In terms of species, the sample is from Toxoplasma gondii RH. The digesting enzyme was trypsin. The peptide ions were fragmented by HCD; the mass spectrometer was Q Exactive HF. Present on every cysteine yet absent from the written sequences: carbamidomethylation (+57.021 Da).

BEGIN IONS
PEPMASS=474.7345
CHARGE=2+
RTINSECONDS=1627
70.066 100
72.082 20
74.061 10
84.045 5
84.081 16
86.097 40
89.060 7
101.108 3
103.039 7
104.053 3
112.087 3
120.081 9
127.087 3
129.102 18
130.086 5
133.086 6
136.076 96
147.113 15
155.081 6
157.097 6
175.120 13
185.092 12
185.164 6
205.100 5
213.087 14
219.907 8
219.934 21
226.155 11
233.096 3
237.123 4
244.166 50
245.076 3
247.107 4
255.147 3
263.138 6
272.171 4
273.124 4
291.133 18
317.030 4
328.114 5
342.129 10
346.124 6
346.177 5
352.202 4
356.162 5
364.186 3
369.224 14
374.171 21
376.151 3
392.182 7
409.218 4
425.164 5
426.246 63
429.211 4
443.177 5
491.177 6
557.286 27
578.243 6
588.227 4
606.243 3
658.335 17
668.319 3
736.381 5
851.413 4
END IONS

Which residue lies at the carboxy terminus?
K (lysine).

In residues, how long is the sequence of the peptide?
Length: 8 residues.

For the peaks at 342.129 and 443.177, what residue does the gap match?
The observed gap, 101.048, agrees with the residue mass of threonine (T), 101.048.

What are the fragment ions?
[(147.113, "y(1) +K"), (244.166, "y(2) +P"), (736.381, "y(6)"), (851.413, "y(7) +D"), (213.087, "b(2) +PD"), (342.129, "b(3) +E"), (443.177, "b(4) +T"), (606.243, "b(5) +Y"), (129.102, "y(1)-H2O"), (130.086, "y(1)-NH3"), (226.155, "y(2)-H2O"), (425.164, "b(4)-H2O"), (588.227, "b(5)-H2O"), (185.092, "a(2)"), (578.243, "a(5)"), (245.076, "internal DE"), (263.138, "internal YV"), (328.114, "internal DET-H2O"), (346.124, "internal DET"), (346.177, "internal TYV-H2O"), (364.186, "internal TYV"), (70.066, "imm P"), (72.082, "imm V"), (74.061, "imm T"), (84.045, "imm E-H2O"), (84.081, "imm K-NH3"), (101.108, "imm K"), (136.076, "imm Y")]

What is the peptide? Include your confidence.
PDETYVPK [90%]